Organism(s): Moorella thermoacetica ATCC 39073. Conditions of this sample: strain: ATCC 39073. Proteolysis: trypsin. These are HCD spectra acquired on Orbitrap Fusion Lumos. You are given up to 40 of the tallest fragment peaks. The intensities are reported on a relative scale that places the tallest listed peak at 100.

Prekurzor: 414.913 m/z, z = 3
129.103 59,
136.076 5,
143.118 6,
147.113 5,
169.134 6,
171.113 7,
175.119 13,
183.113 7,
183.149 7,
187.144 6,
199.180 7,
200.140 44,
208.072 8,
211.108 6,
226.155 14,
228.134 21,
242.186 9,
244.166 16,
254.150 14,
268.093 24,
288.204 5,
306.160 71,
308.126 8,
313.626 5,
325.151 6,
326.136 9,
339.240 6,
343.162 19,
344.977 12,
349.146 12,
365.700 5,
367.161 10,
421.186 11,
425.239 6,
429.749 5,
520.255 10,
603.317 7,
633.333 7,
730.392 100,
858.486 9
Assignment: LGTLKPIVDMR
How sure: 99%
Mods: none; Elemental formula: C55H99N15O15S; Share of listed intensity explained: 51%; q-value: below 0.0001
Assigned peaks: 143.118 a2 | 171.113 b2 | 175.119 y1 | 226.155 internal KP | 242.186 internal LK | 244.166 a3 | 254.150 b3-H2O | 306.160 y2 | 339.240 internal LKP | 365.700 y6 2+ | 421.186 y3 | 425.239 internal PIVD | 429.749 y7 2+ | 520.255 y4 | 633.333 y5 | 730.392 y6 | 858.486 y7